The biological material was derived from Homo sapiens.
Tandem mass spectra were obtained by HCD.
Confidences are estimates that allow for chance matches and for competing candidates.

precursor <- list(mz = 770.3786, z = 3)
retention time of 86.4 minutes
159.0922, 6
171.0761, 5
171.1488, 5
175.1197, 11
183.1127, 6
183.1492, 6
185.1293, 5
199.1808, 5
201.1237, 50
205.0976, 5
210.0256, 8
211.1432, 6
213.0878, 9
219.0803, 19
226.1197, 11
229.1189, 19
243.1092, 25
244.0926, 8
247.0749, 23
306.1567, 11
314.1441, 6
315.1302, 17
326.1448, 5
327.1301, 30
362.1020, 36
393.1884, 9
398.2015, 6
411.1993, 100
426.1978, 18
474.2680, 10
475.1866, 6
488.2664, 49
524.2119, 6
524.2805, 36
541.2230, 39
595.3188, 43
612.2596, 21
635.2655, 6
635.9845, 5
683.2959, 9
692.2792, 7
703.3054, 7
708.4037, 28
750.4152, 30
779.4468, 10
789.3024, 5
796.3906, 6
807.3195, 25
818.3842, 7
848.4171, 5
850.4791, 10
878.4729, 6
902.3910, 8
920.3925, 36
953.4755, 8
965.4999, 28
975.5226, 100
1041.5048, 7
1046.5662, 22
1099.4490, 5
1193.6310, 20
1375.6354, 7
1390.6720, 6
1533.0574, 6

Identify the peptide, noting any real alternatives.
NISDGFDGIPDNVDAALALPAHS - 90%

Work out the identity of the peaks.
243.1092 = y2 | 306.1567 = internal-PAH | 314.1441 = y3 | 327.1301 = internal-PDN | 393.1884 = y4-H2O | 411.1993 = y4 | 426.1978 = internal-PDNV | 524.2805 = y5 | 541.2230 = internal-PDNVD | 595.3188 = y6 | 612.2596 = internal-PDNVDA | 708.4037 = y7 | 779.4468 = y8 | 789.3024 = b8-NH3 | 850.4791 = y9 | 902.3910 = b9-NH3 | 965.4999 = y10 | 1041.5048 = y21++ | 1046.5662 = y11-H2O | 1390.6720 = y14
Likely co-fragmented peptide: DMDLVEVNEAFAPQYLAVER (3+), giving 175.1197 = y1 | 247.0749 = b2 | 362.1020 = b3 | 474.2680 = y4 | 475.1866 = b4 | 750.4152 = y6 | 878.4729 = y7 | 975.5226 = y8 | 1193.6310 = y10